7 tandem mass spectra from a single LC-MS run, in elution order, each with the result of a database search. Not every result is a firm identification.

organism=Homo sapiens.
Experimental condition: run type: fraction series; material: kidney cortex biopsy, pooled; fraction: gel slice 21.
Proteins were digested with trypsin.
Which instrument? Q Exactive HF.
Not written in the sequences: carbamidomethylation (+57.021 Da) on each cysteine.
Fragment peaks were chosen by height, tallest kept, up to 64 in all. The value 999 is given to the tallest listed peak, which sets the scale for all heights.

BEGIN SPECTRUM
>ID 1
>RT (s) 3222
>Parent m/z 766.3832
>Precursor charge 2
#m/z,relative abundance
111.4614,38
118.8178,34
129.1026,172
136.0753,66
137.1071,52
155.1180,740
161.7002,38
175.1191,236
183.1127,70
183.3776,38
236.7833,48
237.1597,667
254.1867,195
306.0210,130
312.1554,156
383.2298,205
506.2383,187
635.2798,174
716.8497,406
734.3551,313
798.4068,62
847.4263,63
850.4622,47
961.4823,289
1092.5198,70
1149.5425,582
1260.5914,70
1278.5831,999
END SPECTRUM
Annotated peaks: 175.1191 = y1 | 506.2383 = y4 | 635.2798 = y5 | 734.3551 = y6 | 847.4263 = y7 | 961.4823 = y8 | 1092.5198 = y9 | 1149.5425 = y10 | 1278.5831 = y11 | 254.1867 = b2 | 383.2298 = b3 | 798.4068 = b7 | 237.1597 = b2-NH3
Best candidate: [Delta:H(2)C(2)]-VKEGMNIVEAMER
Match confidence: 75%

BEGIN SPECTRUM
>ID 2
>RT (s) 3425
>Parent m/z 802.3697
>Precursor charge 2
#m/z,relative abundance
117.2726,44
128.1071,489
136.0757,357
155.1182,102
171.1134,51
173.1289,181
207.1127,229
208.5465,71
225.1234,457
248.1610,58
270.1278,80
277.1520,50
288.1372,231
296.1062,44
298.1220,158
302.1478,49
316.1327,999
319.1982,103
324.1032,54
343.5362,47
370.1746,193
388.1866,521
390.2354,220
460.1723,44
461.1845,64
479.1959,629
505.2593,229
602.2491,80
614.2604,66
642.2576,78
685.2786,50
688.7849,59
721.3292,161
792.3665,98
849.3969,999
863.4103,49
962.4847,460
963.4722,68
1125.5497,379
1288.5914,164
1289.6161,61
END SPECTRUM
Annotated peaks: 248.1610 = y2 | 319.1982 = y3 | 390.2354 = y4 | 505.2593 = y5 | 721.3292 = y7 | 792.3665 = y8 | 849.3969 = y9 | 962.4847 = y10 | 1125.5497 = y11 | 1288.5914 = y12 | 316.1327 = b2 | 479.1959 = b3 | 642.2576 = b4 | 298.1220 = b2-H2O | 461.1845 = b3-H2O | 128.1071 = a1 | 288.1372 = a2 | 614.2604 = a4 | 171.1134 = int IG | 296.1062 = int CY-CO | 324.1032 = int CY | 136.0757 = imm(Y)
Best candidate: [Acetyl]-LCYYIGATDDAATK
Match confidence: 85%
Explained intensity: 71% | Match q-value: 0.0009

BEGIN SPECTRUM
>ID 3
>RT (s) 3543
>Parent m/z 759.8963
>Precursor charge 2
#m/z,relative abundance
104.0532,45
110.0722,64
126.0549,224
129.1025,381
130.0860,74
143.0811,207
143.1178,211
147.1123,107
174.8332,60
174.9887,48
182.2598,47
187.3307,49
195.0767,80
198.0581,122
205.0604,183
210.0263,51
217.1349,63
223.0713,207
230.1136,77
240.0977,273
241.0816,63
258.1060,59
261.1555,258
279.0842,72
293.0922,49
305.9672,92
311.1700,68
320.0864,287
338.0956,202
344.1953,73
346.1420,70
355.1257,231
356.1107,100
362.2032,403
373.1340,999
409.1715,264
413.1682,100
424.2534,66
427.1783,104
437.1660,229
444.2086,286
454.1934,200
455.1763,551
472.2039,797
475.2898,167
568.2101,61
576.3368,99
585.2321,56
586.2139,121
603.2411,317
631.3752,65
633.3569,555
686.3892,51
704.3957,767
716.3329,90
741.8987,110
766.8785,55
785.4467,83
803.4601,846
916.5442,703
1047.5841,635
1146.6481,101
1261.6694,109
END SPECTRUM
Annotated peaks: 147.1123 = y1 | 261.1555 = y2 | 362.2032 = y3 | 475.2898 = y4 | 576.3368 = y5 | 633.3569 = y6 | 704.3957 = y7 | 803.4601 = y8 | 916.5442 = y9 | 1047.5841 = y10 | 1146.6481 = y11 | 1261.6694 = y12 | 258.1060 = b2 | 373.1340 = b3 | 472.2039 = b4 | 603.2411 = b5 | 716.3329 = b6 | 129.1025 = y1-H2O | 130.0860 = y1-NH3 | 344.1953 = y3-H2O | 686.3892 = y7-H2O | 785.4467 = y8-H2O | 240.0977 = b2-H2O | 241.0816 = b2-NH3 | 355.1257 = b3-H2O | 356.1107 = b3-NH3 | 454.1934 = b4-H2O | 455.1763 = b4-NH3 | 585.2321 = b5-H2O | 586.2139 = b5-NH3 | 143.0811 = a1 | 230.1136 = a2 | 444.2086 = a4 | 346.1420 = int DVM | 104.0532 = imm(M)
Best candidate: [Acetyl]-QSDVMIVAGTLTNK
Match confidence: 60%

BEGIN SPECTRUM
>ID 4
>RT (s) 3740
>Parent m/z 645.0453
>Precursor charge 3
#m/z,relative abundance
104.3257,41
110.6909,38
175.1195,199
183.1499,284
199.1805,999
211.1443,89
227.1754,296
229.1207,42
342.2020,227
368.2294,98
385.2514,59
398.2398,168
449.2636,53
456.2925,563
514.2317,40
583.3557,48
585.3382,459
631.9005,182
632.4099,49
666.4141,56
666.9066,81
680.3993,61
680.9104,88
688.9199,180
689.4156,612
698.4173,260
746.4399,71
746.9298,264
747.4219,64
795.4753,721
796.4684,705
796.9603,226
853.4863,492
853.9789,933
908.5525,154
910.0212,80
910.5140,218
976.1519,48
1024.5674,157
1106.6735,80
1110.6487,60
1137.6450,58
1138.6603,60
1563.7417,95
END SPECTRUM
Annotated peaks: 175.1195 = y1 | 385.2514 = y3 | 456.2925 = y4 | 585.3382 = y5 | 698.4173 = y6 | 795.4753 = y7 | 398.2398 = y7^2+ | 908.5525 = y8 | 1106.6735 = y10 | 631.9005 = y11^2+ | 689.4156 = y12^2+ | 746.9298 = y13^2+ | 796.4684 = y14^2+ | 853.9789 = y15^2+ | 910.5140 = y16^2+ | 227.1754 = b2 | 342.2020 = b3 | 1138.6603 = b10 | 368.2294 = y3-NH3 | 680.3993 = y6-H2O | 680.9104 = y12-NH3^2+ | 199.1805 = a2 | 1110.6487 = a10 | 183.1499 = int LP-CO | 211.1443 = int LP
Best candidate: LLDVDN[Deamidated]RVVLPIEAPIR
Match confidence: 98%
Explained intensity: 80% | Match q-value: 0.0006

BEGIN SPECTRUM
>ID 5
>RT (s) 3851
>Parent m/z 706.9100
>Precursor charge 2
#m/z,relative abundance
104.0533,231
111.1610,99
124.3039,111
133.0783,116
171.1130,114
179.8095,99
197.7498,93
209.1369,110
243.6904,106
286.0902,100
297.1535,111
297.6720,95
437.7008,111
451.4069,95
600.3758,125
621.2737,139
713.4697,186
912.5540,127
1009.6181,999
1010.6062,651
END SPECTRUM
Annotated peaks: 600.3758 = y5 | 713.4697 = y6 | 912.5540 = y8 | 1009.6181 = y9 | 171.1130 = b2 | 297.1535 = int PAQ | 104.0533 = imm(M)
Best candidate: LGMTPAQIQALLR isolated at M+1
Match confidence: 90%
Explained intensity: 50% | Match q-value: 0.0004

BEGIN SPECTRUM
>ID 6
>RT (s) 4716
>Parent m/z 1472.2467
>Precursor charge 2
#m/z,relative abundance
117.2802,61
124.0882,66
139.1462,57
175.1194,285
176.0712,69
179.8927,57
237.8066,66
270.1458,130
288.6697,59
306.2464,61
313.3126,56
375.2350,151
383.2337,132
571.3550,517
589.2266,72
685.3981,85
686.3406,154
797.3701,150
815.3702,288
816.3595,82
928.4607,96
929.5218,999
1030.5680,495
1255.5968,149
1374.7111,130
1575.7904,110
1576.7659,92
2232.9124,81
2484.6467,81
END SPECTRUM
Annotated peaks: 175.1194 = y1 | 375.2350 = y3 | 571.3550 = y5 | 685.3981 = y6 | 929.5218 = y8 | 1030.5680 = y9 | 1374.7111 = y12 | 1575.7904 = y14 | 270.1458 = b3 | 383.2337 = b4 | 686.3406 = b7 | 815.3702 = b8 | 928.4607 = b9 | 1255.5968 = b12 | 797.3701 = b8-H2O
Best candidate: [Delta:H(2)C(2)]-SGVISDTELQQALSNGTWTPFNPVTVR
Match confidence: 90%
Explained intensity: 80% | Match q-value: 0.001

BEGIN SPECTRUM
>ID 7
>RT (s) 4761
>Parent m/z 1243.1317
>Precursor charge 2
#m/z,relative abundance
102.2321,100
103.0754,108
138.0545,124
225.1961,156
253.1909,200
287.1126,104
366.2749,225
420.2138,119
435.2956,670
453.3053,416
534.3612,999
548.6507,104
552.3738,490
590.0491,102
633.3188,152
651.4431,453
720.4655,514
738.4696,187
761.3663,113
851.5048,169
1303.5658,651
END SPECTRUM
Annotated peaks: 420.2138 = y4 | 633.3188 = y6 | 761.3663 = y8 | 1303.5658 = y13 | 253.1909 = b2 | 366.2749 = b3 | 453.3053 = b4 | 552.3738 = b5 | 651.4431 = b6 | 738.4696 = b7 | 435.2956 = b4-H2O | 534.3612 = b5-H2O | 720.4655 = b7-H2O | 851.5048 = b8-H2O | 225.1961 = a2
Best candidate: [Delta:H(2)C(2)]-ILLSVVSMLAEPNDESGANVDASK
Match confidence: 40%